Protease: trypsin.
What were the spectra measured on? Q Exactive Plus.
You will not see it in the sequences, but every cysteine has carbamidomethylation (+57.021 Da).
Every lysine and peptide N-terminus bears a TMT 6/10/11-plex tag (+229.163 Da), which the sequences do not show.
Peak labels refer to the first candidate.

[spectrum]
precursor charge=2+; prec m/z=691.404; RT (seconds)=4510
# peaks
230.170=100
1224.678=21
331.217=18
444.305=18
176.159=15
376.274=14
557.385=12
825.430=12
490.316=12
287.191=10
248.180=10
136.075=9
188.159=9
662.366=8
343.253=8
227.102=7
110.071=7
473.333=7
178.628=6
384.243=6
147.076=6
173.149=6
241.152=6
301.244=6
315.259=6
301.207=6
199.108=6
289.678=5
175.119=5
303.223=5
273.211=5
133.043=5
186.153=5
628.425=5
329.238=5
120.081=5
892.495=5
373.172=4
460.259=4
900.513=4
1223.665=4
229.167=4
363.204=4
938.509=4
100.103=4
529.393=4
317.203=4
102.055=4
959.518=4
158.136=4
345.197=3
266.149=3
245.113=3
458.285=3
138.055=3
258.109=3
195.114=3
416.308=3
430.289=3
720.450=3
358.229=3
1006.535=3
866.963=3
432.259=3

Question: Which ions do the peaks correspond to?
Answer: y(1) 376.274, y(2) 490.316, y(4) 662.366, y(5) 825.430, y(6) 938.509, b(1) 331.217, b(2) 444.305, b(3) 557.385, b(4) 720.450, b(6) 892.495, b(7) 1006.535, a(1) 303.223, a(2) 416.308, a(3) 529.393, imm(Y) 136.075, whole tag 230.170

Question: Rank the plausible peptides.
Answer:
1. TLIYGDNK	0.90